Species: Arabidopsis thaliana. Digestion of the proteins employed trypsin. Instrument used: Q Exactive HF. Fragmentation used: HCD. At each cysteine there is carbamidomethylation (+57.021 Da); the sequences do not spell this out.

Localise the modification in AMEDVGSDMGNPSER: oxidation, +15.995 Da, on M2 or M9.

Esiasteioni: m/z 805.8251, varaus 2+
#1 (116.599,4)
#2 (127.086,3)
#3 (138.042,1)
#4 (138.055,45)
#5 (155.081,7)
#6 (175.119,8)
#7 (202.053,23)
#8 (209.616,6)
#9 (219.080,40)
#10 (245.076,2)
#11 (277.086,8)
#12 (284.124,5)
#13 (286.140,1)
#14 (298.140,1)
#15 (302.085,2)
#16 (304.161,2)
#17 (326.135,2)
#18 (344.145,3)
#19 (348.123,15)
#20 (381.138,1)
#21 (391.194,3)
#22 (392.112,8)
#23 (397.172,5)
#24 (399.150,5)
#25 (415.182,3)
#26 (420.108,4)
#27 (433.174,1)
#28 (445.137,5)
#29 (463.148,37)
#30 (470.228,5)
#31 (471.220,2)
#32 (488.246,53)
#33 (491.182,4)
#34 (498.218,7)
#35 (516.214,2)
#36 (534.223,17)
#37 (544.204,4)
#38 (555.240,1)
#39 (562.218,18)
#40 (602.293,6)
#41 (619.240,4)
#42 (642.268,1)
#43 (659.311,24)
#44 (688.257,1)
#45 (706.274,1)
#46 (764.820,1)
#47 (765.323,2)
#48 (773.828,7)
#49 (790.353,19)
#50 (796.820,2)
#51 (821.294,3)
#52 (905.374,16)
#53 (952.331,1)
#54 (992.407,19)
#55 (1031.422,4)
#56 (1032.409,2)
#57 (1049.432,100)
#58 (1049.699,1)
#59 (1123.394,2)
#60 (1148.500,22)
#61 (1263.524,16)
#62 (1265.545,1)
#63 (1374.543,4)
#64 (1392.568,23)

AM(ox)EDVGSDMGNPSER, with M2 as the site. For b2+ at 219.080, b4+ at 463.148 and y10+ at 1049.432, M2 gives a match and placement on M9 gives none.

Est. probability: 0.99
Assigned peaks: 1049.432 -> y10+, 488.246 -> y4+, 219.080 -> b2+, 463.148 -> b4+, 659.311 -> y6+, 1392.568 -> y13+, 1148.500 -> y11+, 790.353 -> y7+, 992.407 -> y9+, 562.218 -> b5+, 534.223 -> a5+, 905.374 -> y8+, 1263.524 -> y12+, 348.123 -> b3+, 392.112 -> int(M(ox)ED), 175.119 -> y1+, 277.086 -> int(M(ox)E), 498.218 -> b5-CH4SO+, 155.081 -> b2-CH4SO+, 773.828 -> p-CH4SO++, 602.293 -> y5+, 399.150 -> b4-CH4SO+, 445.137 -> b4-H2O+, 284.124 -> b3-CH4SO+, 544.204 -> b5-H2O+, 619.240 -> b6+, 1031.422 -> y10-H2O+, 491.182 -> int(M(ox)EDV), 821.294 -> b8+, 391.194 -> y3+, 344.145 -> int(EDV), 796.820 -> p-H2O++, 1123.394 -> b11+, 471.220 -> y4-NH3+, 245.076 -> int(ED), 304.161 -> y2+, 1032.409 -> y10-NH3+, 326.135 -> int(EDV-H2O), 516.214 -> y10-H2O++, 706.274 -> b7+, 952.331 -> b9+, 555.240 -> b6-CH4SO+, 688.257 -> b7-H2O+